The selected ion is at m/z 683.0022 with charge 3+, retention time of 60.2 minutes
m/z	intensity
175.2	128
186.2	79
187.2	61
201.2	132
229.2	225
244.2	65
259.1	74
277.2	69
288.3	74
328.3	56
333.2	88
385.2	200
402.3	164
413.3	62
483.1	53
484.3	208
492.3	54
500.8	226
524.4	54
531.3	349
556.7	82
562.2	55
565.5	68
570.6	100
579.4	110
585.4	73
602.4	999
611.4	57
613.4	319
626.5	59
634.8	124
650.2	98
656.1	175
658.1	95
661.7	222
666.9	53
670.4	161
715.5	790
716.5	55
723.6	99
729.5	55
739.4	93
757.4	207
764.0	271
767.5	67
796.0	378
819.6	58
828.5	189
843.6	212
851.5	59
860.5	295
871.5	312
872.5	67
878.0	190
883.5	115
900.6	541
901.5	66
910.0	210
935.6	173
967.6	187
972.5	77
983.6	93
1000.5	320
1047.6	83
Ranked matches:
* RIDVEGSNEM[Oxidation]GQLAENLR (confidence 99%)
PTMs: oxidation on M10; Elemental formula: C82H139N27O32S; Calculated mass: 2045.9800 Da
Peak labels: 175.2 [y1]; 288.3 [y2]; 402.3 [y3]; 531.3 [y4]; 602.4 [y5]; 715.5 [y6]; 843.6 [y7]; 900.6 [y8]; 1047.6 [y9]; 524.4 [y9++]; 385.2 [b3]; 484.3 [b4]; 613.4 [b5]; 670.4 [b6]; 757.4 [b7]; 871.5 [b8]; 1000.5 [b9]; 500.8 [b9++]; 666.9 [b12++]; 723.6 [b13++]; 883.5 [y8-NH3]; 739.4 [b7-H2O]; 658.1 [b12-H2O++]; 729.5 [a7]; 716.5 [y6 isotope]; 872.5 [b8 isotope]; 901.5 [y8 isotope]

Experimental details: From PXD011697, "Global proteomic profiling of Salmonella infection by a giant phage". Origin (species): Salmonella phage SPN3US. Conditions of this sample: material: cells; medium: M9CA medium with glucose. Digestion protease: trypsin. The data come from Orbitrap Fusion Lumos. MS2 resolution: low (0.5 m/z tolerance).